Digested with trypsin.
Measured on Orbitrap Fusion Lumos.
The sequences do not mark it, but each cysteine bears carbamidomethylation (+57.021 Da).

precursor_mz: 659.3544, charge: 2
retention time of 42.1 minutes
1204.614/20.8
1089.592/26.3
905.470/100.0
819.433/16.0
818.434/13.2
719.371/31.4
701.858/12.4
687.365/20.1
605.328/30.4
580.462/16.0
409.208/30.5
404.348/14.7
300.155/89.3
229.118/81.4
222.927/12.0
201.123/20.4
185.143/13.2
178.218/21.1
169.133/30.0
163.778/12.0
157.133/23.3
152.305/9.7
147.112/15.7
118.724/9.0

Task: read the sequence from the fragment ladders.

The neutral mass of the precursor (m/z 659.3544, 2+) is 1316.694 Da.

The y-ion series, read from the C-terminus, with a start of 19.018 (water plus a proton):
y1 147.112: +128.094 = K
y3 409.208: +262.096 = a mass that would fit D + F, or M + M
y5 605.328: +196.120 = a mass that would fit P + V
y6 719.371: +114.043 = N
y7 818.434: +99.063 = V
y8 905.470: +87.036 = S
y10 1089.592: +184.122 = a mass that would fit A + L/I
y11 1204.614: +115.022 = D
How far from the last y ion to MH+? 113.09 = L/I

b-ion ladder, read starting at the N-terminus, from a single proton (1.007):
b2 229.118: +228.111 = a mass that would fit D + L/I, or E + V, or M + P
b3 300.155: +71.037 = A

Given the precursor mass, the b ion at 300.155 and the y ion at 905.470 break bonds that are 113.08 apart: L/I

Result: LDALSVN(196.120 Da)(262.096 Da)K, incomplete where a mass is shown. Each L may be isoleucine.

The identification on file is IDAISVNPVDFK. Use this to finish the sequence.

The gap of 196.120 is PV, calculated 196.121.
The gap of 262.096 is DF, calculated 262.095.
Peptide mass: 1316.698 Da (calculated).

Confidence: very strong, 99%
Fragment assignments:
| m/z | ion |
|---|---|
| 905.47 | y8 |
| 300.16 | b3 |
| 229.12 | b2 |
| 719.37 | y6 |
| 409.21 | y3 |
| 605.33 | y5 |
| 1089.59 | y10 |
| 1204.61 | y11 |
| 201.12 | a2 |
| 147.11 | y1 |
| 818.43 | y7 |